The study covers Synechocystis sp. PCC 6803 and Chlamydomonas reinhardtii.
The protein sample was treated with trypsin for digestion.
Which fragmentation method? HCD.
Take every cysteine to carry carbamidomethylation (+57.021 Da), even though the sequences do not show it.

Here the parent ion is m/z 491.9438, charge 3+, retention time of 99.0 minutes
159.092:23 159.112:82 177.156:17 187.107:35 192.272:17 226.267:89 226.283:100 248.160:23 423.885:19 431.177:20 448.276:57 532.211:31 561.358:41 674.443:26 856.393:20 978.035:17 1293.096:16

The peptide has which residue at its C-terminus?
Lysine, i.e. K.

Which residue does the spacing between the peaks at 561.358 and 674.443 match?
Taking the difference yields 113.085, in agreement with leucine or isoleucine (L/I), residue mass 113.084.

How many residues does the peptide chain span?
The peptide is 13 residues long.

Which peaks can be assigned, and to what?
248.160 -> y2 | 448.276 -> y4 | 561.358 -> y5 | 674.443 -> y6 | 187.107 -> b2 | 431.177 -> b4 | 159.112 -> a2

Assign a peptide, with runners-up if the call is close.
SVEDIQQLISLTK, 99%

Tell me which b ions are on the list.
b2 and b4.